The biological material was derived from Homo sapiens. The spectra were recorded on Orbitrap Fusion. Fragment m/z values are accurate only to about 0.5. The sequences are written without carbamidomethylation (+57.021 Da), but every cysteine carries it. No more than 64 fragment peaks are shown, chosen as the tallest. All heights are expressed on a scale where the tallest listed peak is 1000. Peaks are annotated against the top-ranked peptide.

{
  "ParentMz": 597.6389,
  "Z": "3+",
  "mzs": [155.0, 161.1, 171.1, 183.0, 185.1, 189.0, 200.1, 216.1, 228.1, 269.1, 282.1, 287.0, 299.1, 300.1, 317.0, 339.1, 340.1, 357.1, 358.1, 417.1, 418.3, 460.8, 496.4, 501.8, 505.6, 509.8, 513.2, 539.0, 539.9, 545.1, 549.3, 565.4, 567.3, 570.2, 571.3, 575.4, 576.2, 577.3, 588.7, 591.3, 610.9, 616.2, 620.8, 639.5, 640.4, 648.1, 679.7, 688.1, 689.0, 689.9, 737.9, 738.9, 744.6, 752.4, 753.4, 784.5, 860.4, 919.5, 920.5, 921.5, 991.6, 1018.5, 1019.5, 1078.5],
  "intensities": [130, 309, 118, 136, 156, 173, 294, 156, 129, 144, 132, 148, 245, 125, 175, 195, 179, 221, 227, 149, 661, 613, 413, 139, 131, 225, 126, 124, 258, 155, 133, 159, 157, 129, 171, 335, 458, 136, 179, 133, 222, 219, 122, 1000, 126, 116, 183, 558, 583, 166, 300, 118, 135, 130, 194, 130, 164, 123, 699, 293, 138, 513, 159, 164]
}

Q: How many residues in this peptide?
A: Number of residues: 17.

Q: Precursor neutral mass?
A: Evaluating 3 × (m/z − 1.00728) gives 1789.895 Da.

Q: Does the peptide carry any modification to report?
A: Yes. Reportable: a heavy SILAC label on K12, phosphorylation on S14, a heavy SILAC label on R16 and a heavy SILAC label on K17.

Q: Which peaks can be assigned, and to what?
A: 155.0 y1+; 418.3 y3+; 1018.5 y8+; 509.8 y8++; 588.7 y10++; 688.1 y13++; 737.9 y14++; 189.0 b2+; 317.0 b3+; 567.3 y4-H2O+; 752.4 y6-H3PO4+; 460.8 y8-H3PO4++; 991.6 y9-H3PO4+; 496.4 y9-H3PO4++; 575.4 y11-H3PO4++; 610.9 y12-H3PO4++; 639.5 y13-H3PO4++; 171.1 b2-H2O+; 299.1 b3-H2O+; 161.1 a2+; 565.4 precursor-H3PO4+++; 1019.5 y8+ 13C

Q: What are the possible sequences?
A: TSQVGAASAPAK(+8)ES(ph)PR(+10)K(+8) (confidence 99%)